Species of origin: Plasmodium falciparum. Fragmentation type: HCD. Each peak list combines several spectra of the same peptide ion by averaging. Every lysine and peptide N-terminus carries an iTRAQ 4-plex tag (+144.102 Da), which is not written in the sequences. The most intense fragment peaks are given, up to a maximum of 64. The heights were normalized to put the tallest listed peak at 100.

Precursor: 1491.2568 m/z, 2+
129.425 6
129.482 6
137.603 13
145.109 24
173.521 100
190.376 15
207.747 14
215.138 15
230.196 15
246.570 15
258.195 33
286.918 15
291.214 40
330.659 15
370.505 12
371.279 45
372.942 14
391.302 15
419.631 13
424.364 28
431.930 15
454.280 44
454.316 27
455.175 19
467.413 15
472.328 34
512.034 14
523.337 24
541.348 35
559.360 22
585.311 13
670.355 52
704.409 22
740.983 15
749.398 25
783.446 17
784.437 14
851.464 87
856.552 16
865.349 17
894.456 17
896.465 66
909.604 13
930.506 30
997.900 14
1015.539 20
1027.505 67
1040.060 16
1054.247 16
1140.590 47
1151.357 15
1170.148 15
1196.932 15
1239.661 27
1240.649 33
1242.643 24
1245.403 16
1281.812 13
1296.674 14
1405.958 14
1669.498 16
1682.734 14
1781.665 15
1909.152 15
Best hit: LLTSYEYIDSIANNYFFLSEYK [very strong, 99%]
Calculated mass: 2980.4990 Da
Share of listed intensity explained: 39%
Backbone bonds with an ion: 12 of 21
Order not fixed by the main ion series: Y5-E6, Y7-D9, S10-N14, Y15-F16, S19-E20
Annotated peaks:
- b6, 851.46
- y4, 670.36
- b2, 371.28
- y2, 454.28
- y1, 291.21
- b4-H2O, 541.35
- b3, 472.33
- b1, 258.20
- y8, 1240.65
- y6, 930.51
- b3-H2O, 454.32
- b9, 1242.64
- whole tag, 145.11
- b5-H2O, 704.41
- b4, 559.36
- y5, 783.45
- a1, 230.20
- y5 iso1, 784.44